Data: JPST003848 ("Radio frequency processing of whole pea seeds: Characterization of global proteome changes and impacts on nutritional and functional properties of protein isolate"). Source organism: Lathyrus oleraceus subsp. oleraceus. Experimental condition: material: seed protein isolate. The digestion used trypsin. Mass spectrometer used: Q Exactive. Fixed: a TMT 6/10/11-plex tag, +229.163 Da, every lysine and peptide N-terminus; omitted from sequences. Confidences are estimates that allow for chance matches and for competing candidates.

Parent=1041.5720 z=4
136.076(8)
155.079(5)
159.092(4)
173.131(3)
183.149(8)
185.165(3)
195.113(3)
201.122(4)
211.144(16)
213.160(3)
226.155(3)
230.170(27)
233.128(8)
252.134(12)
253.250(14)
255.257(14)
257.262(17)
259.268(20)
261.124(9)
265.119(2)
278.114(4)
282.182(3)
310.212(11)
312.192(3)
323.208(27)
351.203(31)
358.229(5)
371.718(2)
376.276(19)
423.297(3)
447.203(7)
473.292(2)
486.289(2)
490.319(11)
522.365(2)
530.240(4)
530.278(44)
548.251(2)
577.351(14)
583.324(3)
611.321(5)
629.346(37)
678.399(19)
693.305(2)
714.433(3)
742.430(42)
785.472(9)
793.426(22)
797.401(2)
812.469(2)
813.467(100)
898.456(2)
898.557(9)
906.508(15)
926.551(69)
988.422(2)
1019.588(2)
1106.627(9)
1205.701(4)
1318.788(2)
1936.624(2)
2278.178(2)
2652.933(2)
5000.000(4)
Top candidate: QGDVIAIPPGVPYWTYNYGNTPLVIVSLLDTSNK, low, 40%
Matched peaks:
b6	813.467
b7	926.551
b3	530.278
b5	742.430
b4	629.346
int PPGV	351.203
cleaved tag	230.170
y5	793.426
y4	678.399
y1	376.276
int IP	211.144
y6	906.508
y3	577.351
int PPG	252.134
y2	490.319
int PLV	310.212
a7	898.557
int PY	261.124
a6	785.472
y8	1106.627
int IP-CO	183.149
imm. Y	136.076
int PY-CO	233.128
int PYW	447.203
int PPGVPY	611.321
b1	358.229
y9	1205.701
int YN	278.114
imm. W	159.092
int SL	201.122
int AIP	282.182
a5	714.433
int VI	213.160
int PLVI	423.297
int VI-CO	185.165
int TPL	312.192
int PP	195.113
y7	1019.588
y10	1318.788
int PLVIV	522.365
y2-NH3	473.292
int PYWT	548.251
int TY	265.119